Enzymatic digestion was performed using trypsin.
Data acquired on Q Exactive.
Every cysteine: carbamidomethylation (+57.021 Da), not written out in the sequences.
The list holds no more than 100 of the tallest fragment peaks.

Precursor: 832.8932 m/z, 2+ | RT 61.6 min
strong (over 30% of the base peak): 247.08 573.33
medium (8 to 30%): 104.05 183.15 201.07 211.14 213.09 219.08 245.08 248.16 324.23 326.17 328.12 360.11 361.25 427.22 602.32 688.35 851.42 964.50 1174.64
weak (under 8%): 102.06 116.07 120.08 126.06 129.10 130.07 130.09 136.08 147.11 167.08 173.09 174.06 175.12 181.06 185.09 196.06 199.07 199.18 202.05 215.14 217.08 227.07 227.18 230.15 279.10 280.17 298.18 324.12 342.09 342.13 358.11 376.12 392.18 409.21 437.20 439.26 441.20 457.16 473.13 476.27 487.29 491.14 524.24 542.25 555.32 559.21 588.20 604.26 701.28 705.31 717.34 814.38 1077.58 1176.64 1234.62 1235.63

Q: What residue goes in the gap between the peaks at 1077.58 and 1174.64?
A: A residue mass of 97.05, that of proline (P), matches the observed gap of 97.06.

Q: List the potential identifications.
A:
1) MDEDPLLYDPDLTK (0.99)

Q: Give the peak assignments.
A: [(573.33, "y5+"), (247.08, "b2+"), (211.14, "internal PL"), (183.15, "internal PL-CO"), (213.09, "internal DP"), (104.05, "immonium M"), (326.17, "internal DPL"), (851.42, "y7+"), (245.08, "internal DE"), (1174.64, "y10+"), (248.16, "y2+"), (361.25, "y3+"), (964.50, "y8+"), (360.11, "internal DED"), (219.08, "a2+"), (688.35, "y6+"), (324.23, "internal PLL"), (328.12, "internal DPD"), (602.32, "internal PLLYD"), (427.22, "internal PDLT"), (491.14, "b4+"), (1077.58, "y9+"), (555.32, "y5-H2O+"), (147.11, "y1+"), (376.12, "b3+"), (217.08, "internal DE-CO"), (129.10, "y1-H2O+"), (185.09, "internal DP-CO"), (136.08, "immonium Y"), (392.18, "internal LYD"), (476.27, "y4+"), (324.12, "internal EDP-H2O"), (441.20, "internal DPDL"), (130.09, "y1-NH3+"), (102.06, "immonium E"), (439.26, "internal DPLL"), (230.15, "y2-H2O+"), (342.09, "internal DED-H2O"), (588.20, "b5+"), (457.16, "internal DEDP"), (227.18, "internal LL"), (227.07, "internal DE-H2O"), (215.14, "internal LT"), (701.28, "b6+"), (342.13, "internal EDP"), (199.18, "internal LL-CO"), (473.13, "b4-H2O+"), (279.10, "internal YD"), (487.29, "internal PLLY"), (358.11, "b3-H2O+")]

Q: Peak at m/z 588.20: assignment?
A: For m/z 588.20, the assignment is b5+: the first 5 residues (MDEDP), charge 1+.